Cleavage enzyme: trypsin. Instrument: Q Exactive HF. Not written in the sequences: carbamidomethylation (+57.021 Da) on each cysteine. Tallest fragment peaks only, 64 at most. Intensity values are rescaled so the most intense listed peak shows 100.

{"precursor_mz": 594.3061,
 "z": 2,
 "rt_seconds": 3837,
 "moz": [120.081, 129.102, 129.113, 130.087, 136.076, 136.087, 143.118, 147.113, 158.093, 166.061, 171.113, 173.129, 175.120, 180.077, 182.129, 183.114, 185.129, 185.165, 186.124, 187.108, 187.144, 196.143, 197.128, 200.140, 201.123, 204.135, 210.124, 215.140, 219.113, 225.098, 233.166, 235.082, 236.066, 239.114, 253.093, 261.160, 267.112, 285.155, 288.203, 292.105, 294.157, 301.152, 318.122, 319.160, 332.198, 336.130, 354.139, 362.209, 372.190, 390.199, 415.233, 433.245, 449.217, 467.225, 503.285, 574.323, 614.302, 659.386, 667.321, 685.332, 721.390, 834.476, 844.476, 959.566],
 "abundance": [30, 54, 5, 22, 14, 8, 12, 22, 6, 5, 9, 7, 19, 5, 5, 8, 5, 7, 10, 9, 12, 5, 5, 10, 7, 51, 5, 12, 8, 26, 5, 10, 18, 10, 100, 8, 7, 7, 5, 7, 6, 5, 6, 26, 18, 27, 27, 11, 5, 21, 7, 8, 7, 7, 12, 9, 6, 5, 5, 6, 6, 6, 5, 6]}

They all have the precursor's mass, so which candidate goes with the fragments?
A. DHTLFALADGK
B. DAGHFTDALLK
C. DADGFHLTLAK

Final answer: A, DHTLFALADGK.

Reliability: very strong, 99%
Ions assigned: 120.081 immonium F; 129.102 y1-H2O+; 130.087 y1-NH3+; 147.113 y1+; 185.129 internal AL; 186.124 y2-H2O+; 187.108 y2-NH3+; 187.144 internal TL-CO; 197.128 internal TL-H2O; 204.135 y2+; 215.140 internal TL; 219.113 internal FA; 225.098 a2+; 233.166 internal LF-CO; 235.082 b2-H2O+; 239.114 internal HT; 253.093 b2+; 261.160 internal LF; 301.152 y3-H2O+; 319.160 y3+; 332.198 internal LFA; 336.130 b3-H2O+; 354.139 b3+; 362.209 internal TLF; 372.190 y4-H2O+; 390.199 y4+; 433.245 internal TLFA; 449.217 b4-H2O+; 467.225 b4+; 503.285 y5+; 574.323 y6+; 614.302 b5+; 667.321 b6-H2O+; 685.332 b6+; 721.390 y7+; 834.476 y8+